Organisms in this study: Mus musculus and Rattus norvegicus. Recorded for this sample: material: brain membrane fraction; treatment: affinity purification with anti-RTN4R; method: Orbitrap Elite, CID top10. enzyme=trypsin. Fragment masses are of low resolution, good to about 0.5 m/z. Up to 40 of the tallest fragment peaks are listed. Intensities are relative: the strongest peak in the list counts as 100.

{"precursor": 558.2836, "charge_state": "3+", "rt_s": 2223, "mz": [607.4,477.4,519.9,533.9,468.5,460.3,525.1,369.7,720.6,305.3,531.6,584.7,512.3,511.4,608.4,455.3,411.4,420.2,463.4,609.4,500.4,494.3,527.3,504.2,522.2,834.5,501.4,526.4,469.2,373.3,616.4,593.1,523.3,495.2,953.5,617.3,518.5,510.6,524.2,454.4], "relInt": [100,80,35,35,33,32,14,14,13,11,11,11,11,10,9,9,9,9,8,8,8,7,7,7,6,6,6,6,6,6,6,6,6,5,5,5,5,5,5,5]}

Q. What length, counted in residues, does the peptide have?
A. It contains 14 residues.

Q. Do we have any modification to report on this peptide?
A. Modifications to report: none.

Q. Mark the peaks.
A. y5 607.4; b8 2+ 477.4; b9 2+ 533.9; y8 2+ 468.5; y4 460.3; b9-H2O 2+ 525.1; b6 2+ 369.7; y6 720.6; b5 2+ 305.3; y5 isotope 608.4; b7-H2O 2+ 411.4; b7 2+ 420.2; b4 494.3; y7 834.5; y3 373.3; b8 953.5

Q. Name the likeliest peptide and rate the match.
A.
1. RLSHDETNIFSTPR, firm, 99%

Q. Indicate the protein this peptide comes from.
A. Probable G-protein coupled receptor 162 (Gpr162, Q3UN16, Mus musculus), residues 411 to 424.

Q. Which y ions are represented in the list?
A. y3, y4, y5, y6, y7 and y8.

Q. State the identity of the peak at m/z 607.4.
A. Ion: y5. m/z: 607.4. Corresponds to the last 5 residues (FSTPR), charge 1+.

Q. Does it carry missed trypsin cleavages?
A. 1 found, after R1.